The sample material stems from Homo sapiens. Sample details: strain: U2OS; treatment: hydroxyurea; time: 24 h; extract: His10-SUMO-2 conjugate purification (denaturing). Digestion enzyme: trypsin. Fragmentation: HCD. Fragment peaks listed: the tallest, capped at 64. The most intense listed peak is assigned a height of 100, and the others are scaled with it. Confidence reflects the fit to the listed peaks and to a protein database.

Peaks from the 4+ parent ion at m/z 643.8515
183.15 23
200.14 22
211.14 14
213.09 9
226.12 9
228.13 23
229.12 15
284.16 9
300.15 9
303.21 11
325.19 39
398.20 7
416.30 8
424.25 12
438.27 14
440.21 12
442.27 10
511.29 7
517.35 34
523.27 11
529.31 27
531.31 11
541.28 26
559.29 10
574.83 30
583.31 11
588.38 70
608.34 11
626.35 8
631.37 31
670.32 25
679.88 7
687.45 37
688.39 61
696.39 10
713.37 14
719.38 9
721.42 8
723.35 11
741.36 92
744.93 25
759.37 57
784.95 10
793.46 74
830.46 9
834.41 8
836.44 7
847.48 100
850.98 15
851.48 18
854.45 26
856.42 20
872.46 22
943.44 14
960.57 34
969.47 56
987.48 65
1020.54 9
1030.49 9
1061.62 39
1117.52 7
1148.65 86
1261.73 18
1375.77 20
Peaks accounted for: 303.21 y_2 +RK | 416.30 y_3 +I | 517.35 y_4 +T | 588.38 y_5 +A | 687.45 y_6 +V | 847.48 y_7 +C[+57.0215] | 424.25 y_7++ | 960.57 y_8 +I | 1061.62 y_9 +T | 531.31 y_9++ | 1148.65 y_10 +S | 574.83 y_10++ | 1261.73 y_11 +L | 631.37 y_11++ | 1375.77 y_12 +N | 688.39 y_12++ | 744.93 y_13++ +L | 793.46 y_14++ +P | 529.31 y_14+++ | 850.98 y_15++ +D | 559.29 b_5 | 759.37 b_7 +EA | 872.46 b_8 +I | 987.48 b_9 +D | 200.14 y_3-NH3++ | 830.46 y_7-NH3 | 679.88 y_12-NH3++ | 784.95 y_14-NH3++ | 541.28 b_5-H2O | 670.32 b_6-H2O | 741.36 b_7-H2O | 854.45 b_8-H2O | 969.47 b_9-H2O | 183.15 PL-CO internal | 211.14 PL internal | 213.09 DP internal | 228.13 LN internal | 229.12 ID internal | 300.15 AID internal | 325.19 PLN internal | 438.27 PLNL internal | 440.21 DPLN internal | 442.27 KLEA internal | 626.35 PLNLST internal | 851.48 y_15++ M+1
Rank 1: EGMKLEAIDPLNLSTIC[+57.0215]VATIRK - high
Modified residues: carbamidomethylation on C17
Calculated monoisotopic mass: 2571.3764 Da
From protein: MBT domain-containing protein 1 (MBTD1, Q05BQ5)
Observed mass: 2571.377 Da
Residues whose order the peaks leave open: E1-L5, E6-A7, R22-K23